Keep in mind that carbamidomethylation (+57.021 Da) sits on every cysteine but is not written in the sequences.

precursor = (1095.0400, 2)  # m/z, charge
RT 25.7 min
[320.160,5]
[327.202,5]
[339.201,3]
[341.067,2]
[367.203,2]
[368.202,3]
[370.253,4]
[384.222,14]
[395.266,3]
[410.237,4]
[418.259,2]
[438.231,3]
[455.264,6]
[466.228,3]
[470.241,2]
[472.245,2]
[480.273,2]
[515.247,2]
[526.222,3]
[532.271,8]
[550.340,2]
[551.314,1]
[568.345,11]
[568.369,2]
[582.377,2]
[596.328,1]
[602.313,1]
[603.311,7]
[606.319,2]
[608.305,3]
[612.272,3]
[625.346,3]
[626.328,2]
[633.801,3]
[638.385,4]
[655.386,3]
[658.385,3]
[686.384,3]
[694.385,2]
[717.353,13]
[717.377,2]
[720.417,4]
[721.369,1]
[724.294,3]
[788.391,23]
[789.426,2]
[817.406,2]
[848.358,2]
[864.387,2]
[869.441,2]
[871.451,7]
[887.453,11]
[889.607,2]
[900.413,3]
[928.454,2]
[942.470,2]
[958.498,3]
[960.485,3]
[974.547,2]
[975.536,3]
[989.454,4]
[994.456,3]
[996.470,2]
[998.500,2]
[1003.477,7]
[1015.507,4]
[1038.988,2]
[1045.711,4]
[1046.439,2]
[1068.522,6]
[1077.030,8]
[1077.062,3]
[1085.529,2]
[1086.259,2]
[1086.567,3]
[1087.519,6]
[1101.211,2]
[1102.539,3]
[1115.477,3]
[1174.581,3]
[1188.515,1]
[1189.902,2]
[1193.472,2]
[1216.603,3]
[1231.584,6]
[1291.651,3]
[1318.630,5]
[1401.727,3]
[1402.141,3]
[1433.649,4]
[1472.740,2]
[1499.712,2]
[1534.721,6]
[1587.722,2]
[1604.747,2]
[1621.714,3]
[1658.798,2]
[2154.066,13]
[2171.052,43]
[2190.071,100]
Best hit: IAQAALSTDGSSEAVANANVDGK
Confidence in the match: confident, 99%
Modified residues: none
Theoretical neutral mass: 2188.0608 Da
Source protein: Elongation factor Ts (tsf, Q57CX8)
Residues: 95-117
Peak labels: 367.20 = b4-NH3, 384.22 = b4, 438.23 = b5-NH3, 455.26 = b5, 515.25 = y5-NH3, 532.27 = y5, 550.34 = b6-H2O, 551.31 = b6-NH3, 568.35 = b6, 603.31 = y6, 655.39 = b7, 717.35 = y7, 788.39 = y8, 869.44 = y9-H2O, 871.45 = b9, 887.45 = y9, 958.50 = y10, 994.46 = y21-NH3²⁺, 1015.51 = b11, 1085.53 = b12-NH3, 1087.52 = y11, 1102.54 = b12, 1174.58 = y12, 1231.58 = b13, 1318.63 = y14, 1433.65 = y15, 1472.74 = b16, 1534.72 = y16, 1621.71 = y17

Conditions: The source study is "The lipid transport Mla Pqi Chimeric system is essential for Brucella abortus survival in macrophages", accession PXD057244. Organism: Brucella abortus. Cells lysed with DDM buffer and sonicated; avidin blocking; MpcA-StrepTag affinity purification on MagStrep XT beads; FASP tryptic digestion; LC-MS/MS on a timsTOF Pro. Conditions of this sample: material: cell lysate; extract: Strep-tag affinity pull-down of MpcA (MagStrep XT beads). Digest: trypsin. Mass spectrometer used: timsTOF Pro.